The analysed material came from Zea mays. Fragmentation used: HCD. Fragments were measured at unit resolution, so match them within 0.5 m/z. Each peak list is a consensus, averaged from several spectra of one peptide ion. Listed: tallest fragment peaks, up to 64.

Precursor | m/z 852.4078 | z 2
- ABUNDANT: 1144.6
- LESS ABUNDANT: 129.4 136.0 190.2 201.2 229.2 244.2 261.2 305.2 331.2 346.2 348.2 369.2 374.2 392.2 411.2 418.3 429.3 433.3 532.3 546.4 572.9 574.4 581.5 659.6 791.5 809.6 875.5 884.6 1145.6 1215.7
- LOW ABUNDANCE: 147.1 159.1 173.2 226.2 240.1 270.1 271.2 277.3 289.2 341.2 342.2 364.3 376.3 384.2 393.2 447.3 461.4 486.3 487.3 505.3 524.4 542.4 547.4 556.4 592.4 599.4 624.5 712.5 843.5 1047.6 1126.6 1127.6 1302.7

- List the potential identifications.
    LSGGSSAPGDSELLGDNK, probability 99%

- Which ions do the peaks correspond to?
  y(1) = 147.1, a(2) = 173.2, b(2) = 201.2, b(3)-H2O = 240.1, y(2)-NH3 = 244.2, y(2) = 261.2, a(5) = 374.2, y(3) = 376.3, b(5)-H2O = 384.2, y(4) = 433.3, a(6) = 461.4, y(10)²⁺ = 524.4, a(7) = 532.3, b(7)-H2O = 542.4, y(5) = 546.4, y(5) 13C = 547.4, y(11)²⁺ = 572.9, y(6) = 659.6, prec-H2O²⁺ = 843.5, y(8) = 875.5, y(10) = 1047.6, y(11)-H2O = 1126.6, y(11)-NH3 = 1127.6, y(11) = 1144.6, y(11) 13C = 1145.6, y(12) = 1215.7, y(13) = 1302.7

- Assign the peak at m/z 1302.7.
  Peak at m/z 1302.7, assigned y(13): the last 13 residues (SAPGDSELLGDNK), charge 1+.

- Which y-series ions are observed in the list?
  y1, y2, y3, y4, y5, y6, y8, y10, y11, y12 and y13.

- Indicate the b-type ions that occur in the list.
  b2.